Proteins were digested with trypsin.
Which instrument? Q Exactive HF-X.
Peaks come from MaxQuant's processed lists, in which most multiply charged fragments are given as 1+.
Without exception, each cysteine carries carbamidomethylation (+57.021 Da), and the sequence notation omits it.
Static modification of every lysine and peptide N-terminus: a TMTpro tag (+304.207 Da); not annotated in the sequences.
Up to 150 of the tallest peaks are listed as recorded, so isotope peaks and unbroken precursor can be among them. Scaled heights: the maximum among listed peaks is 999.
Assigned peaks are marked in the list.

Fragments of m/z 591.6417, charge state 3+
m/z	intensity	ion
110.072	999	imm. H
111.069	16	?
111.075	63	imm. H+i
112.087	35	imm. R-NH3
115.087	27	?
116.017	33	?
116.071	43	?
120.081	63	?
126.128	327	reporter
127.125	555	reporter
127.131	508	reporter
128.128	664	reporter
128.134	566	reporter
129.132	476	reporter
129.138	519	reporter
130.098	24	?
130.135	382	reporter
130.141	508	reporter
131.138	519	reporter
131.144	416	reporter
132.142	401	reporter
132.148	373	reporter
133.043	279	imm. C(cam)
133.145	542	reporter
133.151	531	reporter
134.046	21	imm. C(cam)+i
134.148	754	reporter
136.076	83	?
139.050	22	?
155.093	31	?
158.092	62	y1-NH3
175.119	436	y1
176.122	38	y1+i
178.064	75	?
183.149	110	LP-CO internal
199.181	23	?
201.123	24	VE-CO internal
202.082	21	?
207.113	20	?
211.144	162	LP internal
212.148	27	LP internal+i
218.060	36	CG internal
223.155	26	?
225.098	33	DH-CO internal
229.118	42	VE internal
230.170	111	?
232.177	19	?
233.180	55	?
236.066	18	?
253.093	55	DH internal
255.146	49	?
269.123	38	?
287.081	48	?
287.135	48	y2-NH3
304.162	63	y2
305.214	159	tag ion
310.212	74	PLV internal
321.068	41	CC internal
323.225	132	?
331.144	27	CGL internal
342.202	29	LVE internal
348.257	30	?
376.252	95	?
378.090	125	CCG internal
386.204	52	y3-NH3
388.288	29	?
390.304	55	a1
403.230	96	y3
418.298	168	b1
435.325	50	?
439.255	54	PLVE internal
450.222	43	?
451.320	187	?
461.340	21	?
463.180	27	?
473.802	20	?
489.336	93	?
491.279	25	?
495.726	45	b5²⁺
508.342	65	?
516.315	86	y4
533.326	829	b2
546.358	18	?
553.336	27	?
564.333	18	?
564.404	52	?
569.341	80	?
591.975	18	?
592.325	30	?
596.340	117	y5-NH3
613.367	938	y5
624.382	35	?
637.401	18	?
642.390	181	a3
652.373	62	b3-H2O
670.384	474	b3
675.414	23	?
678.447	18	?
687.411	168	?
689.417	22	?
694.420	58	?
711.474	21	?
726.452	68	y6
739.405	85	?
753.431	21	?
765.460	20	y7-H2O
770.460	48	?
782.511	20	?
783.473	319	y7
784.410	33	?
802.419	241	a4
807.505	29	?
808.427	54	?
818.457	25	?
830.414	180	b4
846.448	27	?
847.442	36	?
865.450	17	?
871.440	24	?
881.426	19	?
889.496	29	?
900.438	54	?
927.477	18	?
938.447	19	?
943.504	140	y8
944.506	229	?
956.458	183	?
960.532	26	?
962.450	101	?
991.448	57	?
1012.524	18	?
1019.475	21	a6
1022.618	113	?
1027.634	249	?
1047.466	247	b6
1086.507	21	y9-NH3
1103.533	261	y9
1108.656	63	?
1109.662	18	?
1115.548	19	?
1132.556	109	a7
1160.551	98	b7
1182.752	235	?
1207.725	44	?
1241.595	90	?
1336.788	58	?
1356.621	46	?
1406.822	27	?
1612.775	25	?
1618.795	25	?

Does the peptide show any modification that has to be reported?
The answer is no.

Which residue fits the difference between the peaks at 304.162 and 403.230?
The distance between the peaks is 99.068, which fits the residue mass of valine (V), 99.068.

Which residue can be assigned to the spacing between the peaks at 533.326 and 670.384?
For a gap of 137.058, the match is histidine (H), with residue mass 137.059.

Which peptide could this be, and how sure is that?
LDHCCGLPLVER
Posterior probability: 0.99

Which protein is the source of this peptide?
Serum albumin B-like (LOC112542815, A0A9F5J8J5), residues 26 to 37.